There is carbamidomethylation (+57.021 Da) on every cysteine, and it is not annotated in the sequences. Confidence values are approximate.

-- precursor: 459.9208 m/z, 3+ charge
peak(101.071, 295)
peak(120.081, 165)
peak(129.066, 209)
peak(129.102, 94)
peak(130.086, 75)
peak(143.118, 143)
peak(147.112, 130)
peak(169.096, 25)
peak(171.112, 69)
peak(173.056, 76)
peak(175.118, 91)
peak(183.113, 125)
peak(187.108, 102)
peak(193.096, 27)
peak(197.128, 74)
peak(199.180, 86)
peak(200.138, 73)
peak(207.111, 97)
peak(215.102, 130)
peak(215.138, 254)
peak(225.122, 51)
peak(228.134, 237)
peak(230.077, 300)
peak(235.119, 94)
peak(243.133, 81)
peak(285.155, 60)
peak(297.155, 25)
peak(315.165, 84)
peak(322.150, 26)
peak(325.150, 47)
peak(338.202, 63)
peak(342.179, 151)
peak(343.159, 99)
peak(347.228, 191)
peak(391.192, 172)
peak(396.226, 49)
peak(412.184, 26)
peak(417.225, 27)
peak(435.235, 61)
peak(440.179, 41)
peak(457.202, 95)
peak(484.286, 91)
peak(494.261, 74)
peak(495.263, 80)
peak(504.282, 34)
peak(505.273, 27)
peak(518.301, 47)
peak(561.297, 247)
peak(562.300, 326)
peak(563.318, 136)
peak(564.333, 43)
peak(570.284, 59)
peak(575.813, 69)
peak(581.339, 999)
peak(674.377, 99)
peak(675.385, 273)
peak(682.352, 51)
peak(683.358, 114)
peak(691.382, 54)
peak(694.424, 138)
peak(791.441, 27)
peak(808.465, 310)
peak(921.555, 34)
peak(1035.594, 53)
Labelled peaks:
147.112,y1 +K
347.228,y3 +SL
484.286,y4 +H
581.339,y5 +P
694.424,y6 +I
808.465,y7 +N
921.555,y8 +L
1035.594,y10 +GG
518.301,y10^2
575.813,y11^2 +D
129.066,b2 +GA
228.134,b3 +V
343.159,b4 +D
457.202,b6 +GG
570.284,b7 +L
129.102,y1-H2O
130.086,y1-NH3
791.441,y7-NH3
396.226,y7-NH3^2
325.150,b4-H2O
101.071,a2
200.138,a3
315.165,a4
143.118,internal AV-CO
171.112,internal AV
173.056,internal DG
187.108,internal VD-CO
215.102,internal VD
230.077,internal DGG
235.119,internal PH
285.155,internal GLN
322.150,internal PHS
342.179,internal GGLN
435.235,internal IPHS
ID: GAVDGGLNIPHSLK [0.99]
Matched intensity: 61%; Organism: Nasonia vitripennis; Residues whose order the peaks leave open: G1-A2, S12-L13

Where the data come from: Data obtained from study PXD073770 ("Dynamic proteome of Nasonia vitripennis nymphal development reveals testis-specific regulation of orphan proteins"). The sample comes from Nasonia vitripennis. Proteolytic enzyme: trypsin. Source instrument: Q Exactive HF.